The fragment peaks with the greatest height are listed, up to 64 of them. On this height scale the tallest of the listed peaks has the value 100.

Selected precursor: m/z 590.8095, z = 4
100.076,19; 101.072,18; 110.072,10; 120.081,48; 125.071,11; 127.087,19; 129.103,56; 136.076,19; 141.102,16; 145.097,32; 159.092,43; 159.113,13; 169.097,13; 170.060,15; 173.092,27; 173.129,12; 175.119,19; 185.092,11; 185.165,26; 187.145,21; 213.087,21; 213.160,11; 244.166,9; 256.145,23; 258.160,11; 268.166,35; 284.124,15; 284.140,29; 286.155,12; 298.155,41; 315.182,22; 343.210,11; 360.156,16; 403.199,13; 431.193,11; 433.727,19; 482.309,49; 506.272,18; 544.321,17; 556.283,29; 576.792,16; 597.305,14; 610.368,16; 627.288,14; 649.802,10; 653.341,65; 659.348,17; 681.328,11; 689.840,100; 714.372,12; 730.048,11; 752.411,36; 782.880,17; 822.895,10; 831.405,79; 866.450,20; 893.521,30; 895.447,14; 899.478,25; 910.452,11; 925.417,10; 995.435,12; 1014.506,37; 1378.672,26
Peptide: ATLVWKPWPELENHDLQQR, probability 99%
PTMs: none
Chemical formula: C108H162N30O30
Calculated monoisotopic mass: 2359.2073 Da
From protein: Transcriptional-regulating factor 1 (TRERF1, Q96PN7)
Protein's organism: Homo sapiens
Precursor neutral mass: 2359.209 Da
Residues the ladder does not order: A1-T2, L3-W5, P9-E10, L11-E12, N13-H14, L16-Q18
Labelled peaks: 689.840 y11++ | 831.405 y13++ | 159.092 immonium W | 268.166 b3-H2O | 145.097 a2 | 173.092 b2 | 1378.672 y11 | 175.119 y1 | 101.072 immonium Q | 544.321 y4 | 659.348 y5 | 782.880 y12++ | 576.792 y9++ | 597.305 y14+++ | 895.447 y14++ | 681.328 y11-NH3++ | 730.048 y17+++ | 910.452 y7 | 822.895 y13-NH3++ | 110.072 immonium H

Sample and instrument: The biological material was derived from Homo sapiens. Triton X-100/TBS protein extraction, ProteoMiner low-abundance protein enrichment, tryptic digestion, peptide fractionation; LC-MS/MS on Q Exactive HF with PRM verification. Experimental condition: material: bladder tissue; method: LC-MS/MS, Q Exactive HF. Protease for the digest: trypsin. For these spectra the fragmentation method was HCD.